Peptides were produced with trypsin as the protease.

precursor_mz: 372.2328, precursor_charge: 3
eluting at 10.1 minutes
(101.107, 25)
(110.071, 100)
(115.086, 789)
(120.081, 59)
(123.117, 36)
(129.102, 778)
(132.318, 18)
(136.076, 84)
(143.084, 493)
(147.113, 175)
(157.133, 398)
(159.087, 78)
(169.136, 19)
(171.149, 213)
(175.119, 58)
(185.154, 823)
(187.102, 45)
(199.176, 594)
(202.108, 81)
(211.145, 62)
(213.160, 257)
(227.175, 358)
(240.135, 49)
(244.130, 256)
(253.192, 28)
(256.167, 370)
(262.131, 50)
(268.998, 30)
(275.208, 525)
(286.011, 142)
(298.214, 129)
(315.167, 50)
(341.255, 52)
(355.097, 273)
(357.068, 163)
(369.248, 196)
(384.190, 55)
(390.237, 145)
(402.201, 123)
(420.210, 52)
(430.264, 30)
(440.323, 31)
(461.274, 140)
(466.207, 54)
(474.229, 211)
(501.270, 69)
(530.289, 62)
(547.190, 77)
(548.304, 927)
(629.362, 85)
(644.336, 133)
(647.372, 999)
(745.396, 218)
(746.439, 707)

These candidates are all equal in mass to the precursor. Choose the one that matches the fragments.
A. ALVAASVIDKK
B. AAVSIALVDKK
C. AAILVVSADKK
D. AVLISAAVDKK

Answer C: AAILVVSADKK.

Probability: 0.99
Peak identities:
y1 +K 147.113
y2 +K 275.208
y3 +D 390.237
y4 +A 461.274
y5 +S 548.304
y6 +V 647.372
y7 +V 746.439
y8(2+) +L 430.264
b2 +AA 143.084
b3 +I 256.167
b4 +L 369.248
y1-H2O 129.102
y5-H2O 530.289
y6-H2O 629.362
a2 115.086
a4 341.255
internal LV 213.160
internal IL 227.175
internal DK 244.130
internal AIL 298.214
internal ADK 315.167
internal SADK 402.201
imm(K) 101.107